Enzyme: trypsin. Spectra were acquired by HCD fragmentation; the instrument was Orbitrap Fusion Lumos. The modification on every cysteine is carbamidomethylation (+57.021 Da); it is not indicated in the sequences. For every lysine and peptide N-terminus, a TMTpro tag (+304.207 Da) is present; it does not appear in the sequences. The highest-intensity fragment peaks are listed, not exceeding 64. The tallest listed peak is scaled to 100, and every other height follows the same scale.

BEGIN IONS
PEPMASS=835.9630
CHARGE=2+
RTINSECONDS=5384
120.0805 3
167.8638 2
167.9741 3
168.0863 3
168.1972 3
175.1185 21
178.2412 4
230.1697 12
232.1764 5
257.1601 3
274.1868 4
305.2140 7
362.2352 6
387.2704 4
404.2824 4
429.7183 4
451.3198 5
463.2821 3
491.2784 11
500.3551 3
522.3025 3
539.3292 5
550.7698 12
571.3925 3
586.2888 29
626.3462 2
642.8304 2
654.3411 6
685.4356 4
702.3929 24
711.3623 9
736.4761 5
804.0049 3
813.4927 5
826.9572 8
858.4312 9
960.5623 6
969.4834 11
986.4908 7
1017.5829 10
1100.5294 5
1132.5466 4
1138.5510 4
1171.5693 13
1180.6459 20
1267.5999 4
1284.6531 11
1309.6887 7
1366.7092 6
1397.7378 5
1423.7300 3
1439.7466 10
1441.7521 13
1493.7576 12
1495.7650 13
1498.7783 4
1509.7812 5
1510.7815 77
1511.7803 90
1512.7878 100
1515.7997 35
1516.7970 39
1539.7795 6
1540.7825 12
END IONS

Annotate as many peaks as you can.
175.1185 y1; 274.1868 y2; 387.2704 y3; 500.3551 y4; 571.3925 y5; 685.4356 y6; 813.4927 y7; 960.5623 y8; 1017.5829 y9; 1180.6459 y10; 1309.6887 y11; 362.2352 b1; 491.2784 b2; 654.3411 b3; 711.3623 b4; 858.4312 b5; 986.4908 b6; 1100.5294 b7; 1171.5693 b8; 1284.6531 b9; 1397.7378 b10; 257.1601 y2-17; 463.2821 a2; 626.3462 a3; 826.9572 parent-18(2+); 120.0805 imm. F; 305.2140 tag ion

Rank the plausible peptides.
GEYGFQNALIVR - 99%

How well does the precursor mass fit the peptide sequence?
Against the calculated m/z of 835.9629, the error is +0.1 ppm.

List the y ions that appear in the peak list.
y1, y2, y3, y4, y5, y6, y7, y8, y9, y10 and y11.

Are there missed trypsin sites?
No missed cleavages.

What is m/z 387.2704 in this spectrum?
Peak at m/z 387.2704, assigned y3: the last 3 residues (IVR), charge 1+.